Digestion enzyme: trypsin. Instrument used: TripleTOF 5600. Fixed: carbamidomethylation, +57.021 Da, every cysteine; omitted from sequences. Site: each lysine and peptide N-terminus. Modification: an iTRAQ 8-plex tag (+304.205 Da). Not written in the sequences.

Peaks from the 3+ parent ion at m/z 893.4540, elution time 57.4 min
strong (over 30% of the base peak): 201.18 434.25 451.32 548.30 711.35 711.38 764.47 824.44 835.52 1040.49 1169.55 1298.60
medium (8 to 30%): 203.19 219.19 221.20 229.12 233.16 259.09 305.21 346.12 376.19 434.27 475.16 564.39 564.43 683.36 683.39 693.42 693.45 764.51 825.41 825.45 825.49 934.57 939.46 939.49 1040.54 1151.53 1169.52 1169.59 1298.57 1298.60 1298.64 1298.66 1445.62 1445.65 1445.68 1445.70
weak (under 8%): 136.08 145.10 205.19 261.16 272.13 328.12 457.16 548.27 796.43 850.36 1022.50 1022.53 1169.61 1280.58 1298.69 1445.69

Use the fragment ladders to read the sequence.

The neutral mass is 2677.340 Da for the 3+ precursor at m/z 893.4540.

Beginning at water plus a proton (19.018), read the y ions from the C-terminus:
y1 451.32: +432.30 = K(+304.21)
y2 564.39: +113.07 = L/I
y3 693.45: +129.06 = E
y4 764.47: +71.02 = A
y5 835.52: +71.05 = A
y6 934.57: +99.05 = V
Step from the final y ion to the whole peptide (MH+): 1743.78 = a gap that this step does not resolve

b ladder from the N-terminus, baseline proton = 1.007:
b1 434.25: +433.24 = E with the terminal +304.21
b2 548.30: +114.05 = N
b3 711.35: +163.05 = Y
b4 824.44: +113.09 = L/I
b? 1169.55: +345.11 = a gap that this step does not resolve
b? 1298.60: +129.05 = E
b? 1445.68: +147.08 = F

Across the two ladders, b 1445.68 to the complement of y 934.57: 299.10 = a gap that this step does not resolve

What the steps support is ENYL<345.11>EF<299.10>VAAELK; they leave the rest open. L stands for leucine or isoleucine, which have the same mass.

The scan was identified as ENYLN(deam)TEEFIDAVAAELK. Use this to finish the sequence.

345.11: N(deam)TE, 345.117 by calculation
299.10: IDA, 299.148 by calculation
The whole peptide comes to 2677.395 Da, against 2677.340 measured.

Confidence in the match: high
Ion assignments: 136.08 imm. Y; 229.12 int. LN(deam); 233.16 int. FI-CO; 259.09 int. EE; 261.16 int. FI; 272.13 int. AAE; 305.21 cleaved tag; 346.12 int. N(deam)TE; 376.19 int. FID; 434.25 b1; 451.32 y1; 475.16 int. N(deam)TEE; 548.30 b2; 564.39 y2; 683.36 a3; 693.45 y3; 711.35 b3; 764.47 y4; 824.44 b4; 825.45 b4+i; 835.52 y5; 934.57 y6; 939.49 b5; 1022.50 b6-H2O; 1040.54 b6; 1151.53 b7-H2O; 1169.55 b7; 1280.58 b8-H2O; 1298.60 b8; 1445.68 b9